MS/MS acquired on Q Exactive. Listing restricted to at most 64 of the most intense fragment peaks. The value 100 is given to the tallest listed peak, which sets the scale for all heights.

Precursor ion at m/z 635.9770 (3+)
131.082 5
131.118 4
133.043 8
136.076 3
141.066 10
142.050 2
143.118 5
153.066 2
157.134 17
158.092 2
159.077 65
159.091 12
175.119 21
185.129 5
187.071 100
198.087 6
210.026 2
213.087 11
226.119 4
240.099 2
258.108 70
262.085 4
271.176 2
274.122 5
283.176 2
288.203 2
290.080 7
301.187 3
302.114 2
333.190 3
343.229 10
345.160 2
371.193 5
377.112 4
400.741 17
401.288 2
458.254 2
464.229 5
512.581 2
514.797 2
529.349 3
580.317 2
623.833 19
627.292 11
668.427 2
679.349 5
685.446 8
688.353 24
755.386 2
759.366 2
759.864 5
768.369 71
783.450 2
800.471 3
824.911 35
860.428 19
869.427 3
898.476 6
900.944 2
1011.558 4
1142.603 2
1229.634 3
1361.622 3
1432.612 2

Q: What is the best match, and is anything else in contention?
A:
  DAALC[+57.0215]EAM[+15.9949]LDDRQLLR, 99%

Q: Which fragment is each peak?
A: imm. C(cam) 133.043, internal AL-28 157.134, y1-17 158.092, a2 159.077, y1 175.119, internal AL 185.129, b2 187.071, b3-18 240.099, b3 258.108, internal C[+57.0215]E-28 262.085, y2-17 271.176, internal LC[+57.0215] 274.122, y2 288.203, internal C[+57.0215]E 290.080, y5(2+) 343.229, internal ALC[+57.0215] 345.160, b4 371.193, y6(2+) 400.741, y3 401.288, y7(2+) 458.254, y8(2+) 514.797, y4 529.349, y10(2+) 623.833, y11-18(2+) 679.349, y5 685.446, y11(2+) 688.353, y12-18(2+) 759.366, y12(2+) 768.369, y6-17 783.450, y6 800.471, y13(2+) 824.911, y14(2+) 860.428, y7-17 898.476, y8-17 1011.558, y10-17 1229.634

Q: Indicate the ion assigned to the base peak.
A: m/z 187.071 is assigned as b2, that is, the first 2 residues (DA), charge 1+.

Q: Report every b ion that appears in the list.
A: b2, b3 and b4.

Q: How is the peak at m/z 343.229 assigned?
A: The m/z 343.229 peak is y5(2+), meaning the last 5 residues (RQLLR), charge 2+.